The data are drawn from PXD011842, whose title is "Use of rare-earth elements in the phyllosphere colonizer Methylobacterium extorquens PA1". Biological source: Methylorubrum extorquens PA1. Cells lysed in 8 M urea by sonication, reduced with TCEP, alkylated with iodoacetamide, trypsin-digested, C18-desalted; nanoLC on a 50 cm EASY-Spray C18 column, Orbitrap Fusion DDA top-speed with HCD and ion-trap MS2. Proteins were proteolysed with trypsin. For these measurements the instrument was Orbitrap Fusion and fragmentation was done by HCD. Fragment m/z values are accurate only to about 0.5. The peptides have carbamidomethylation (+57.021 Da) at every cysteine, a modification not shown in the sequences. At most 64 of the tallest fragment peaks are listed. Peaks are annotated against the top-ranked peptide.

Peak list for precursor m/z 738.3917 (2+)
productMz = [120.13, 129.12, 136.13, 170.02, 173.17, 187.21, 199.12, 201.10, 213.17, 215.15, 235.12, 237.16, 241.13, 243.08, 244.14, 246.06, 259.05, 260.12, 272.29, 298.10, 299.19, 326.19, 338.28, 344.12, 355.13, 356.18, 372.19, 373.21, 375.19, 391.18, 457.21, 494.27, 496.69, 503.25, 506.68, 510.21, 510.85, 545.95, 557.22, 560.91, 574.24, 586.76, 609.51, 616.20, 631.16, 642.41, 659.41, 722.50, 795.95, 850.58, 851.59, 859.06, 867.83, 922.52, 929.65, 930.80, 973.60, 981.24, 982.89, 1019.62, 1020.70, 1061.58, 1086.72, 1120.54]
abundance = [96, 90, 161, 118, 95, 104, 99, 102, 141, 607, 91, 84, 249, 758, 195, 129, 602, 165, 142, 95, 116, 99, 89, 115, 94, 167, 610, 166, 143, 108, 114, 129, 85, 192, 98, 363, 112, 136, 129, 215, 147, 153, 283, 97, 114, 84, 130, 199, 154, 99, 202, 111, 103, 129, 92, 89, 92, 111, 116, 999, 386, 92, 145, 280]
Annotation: 494.27 = y4+ | 609.51 = y5+ +D | 722.50 = y6+ +I | 851.59 = y7+ +E | 922.52 = y8+ +A | 1019.62 = y9+ +P | 510.21 = y9++ | 1120.54 = y10+ +T | 560.91 = y10++ | 243.08 = b2+ +LE | 356.18 = b3+ +I | 457.21 = b4+ +T | 338.28 = b3-H2O+ | 215.15 = a2+ | 120.13 = imm(F) | 1020.70 = y9+ isotope
Possible sequences:
- LEITPAEIDAFTR (near certain)
Mods: none; Mass error: +1.4 ppm; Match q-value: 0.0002; Protein's organism: Methylorubrum extorquens; Precursor neutral mass: 1474.769 Da